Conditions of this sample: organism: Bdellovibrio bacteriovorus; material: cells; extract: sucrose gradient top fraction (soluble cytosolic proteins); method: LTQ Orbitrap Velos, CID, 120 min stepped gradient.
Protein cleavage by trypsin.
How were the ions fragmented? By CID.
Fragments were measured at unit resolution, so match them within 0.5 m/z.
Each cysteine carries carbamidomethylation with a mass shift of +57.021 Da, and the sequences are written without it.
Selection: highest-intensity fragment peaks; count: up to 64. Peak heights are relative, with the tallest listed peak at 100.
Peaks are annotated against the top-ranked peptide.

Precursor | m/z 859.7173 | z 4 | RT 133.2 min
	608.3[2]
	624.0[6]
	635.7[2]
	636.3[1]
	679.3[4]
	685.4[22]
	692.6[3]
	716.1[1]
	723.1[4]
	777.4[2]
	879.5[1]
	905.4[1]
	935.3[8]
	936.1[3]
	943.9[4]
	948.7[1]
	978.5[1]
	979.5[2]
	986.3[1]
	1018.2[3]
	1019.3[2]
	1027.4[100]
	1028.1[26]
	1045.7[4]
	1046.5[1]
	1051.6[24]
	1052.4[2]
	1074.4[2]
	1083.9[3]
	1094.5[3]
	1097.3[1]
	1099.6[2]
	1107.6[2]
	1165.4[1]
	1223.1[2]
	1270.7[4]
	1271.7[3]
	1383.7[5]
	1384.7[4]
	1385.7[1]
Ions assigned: 935.3 y17^2+, 1027.4 y19^2+, 685.4 y19^3+, 1051.6 y29^3+, 608.3 b6, 1107.6 b11, 1270.7 b12, 1383.7 b13, 1271.7 b12 isotope, 1384.7 b13 isotope
Assignment: GVQPLLDGVIDYLPSPLEVPAIVGHDPERPDK - probable, 90%
Precursor error: +9.2 ppm; Share of listed intensity explained: 66%; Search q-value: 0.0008; Protein match: Elongation factor G 1 (fusA1, Q6MJ13); Organism: Bdellovibrio bacteriovorus; Precursor neutral mass: 3434.840 Da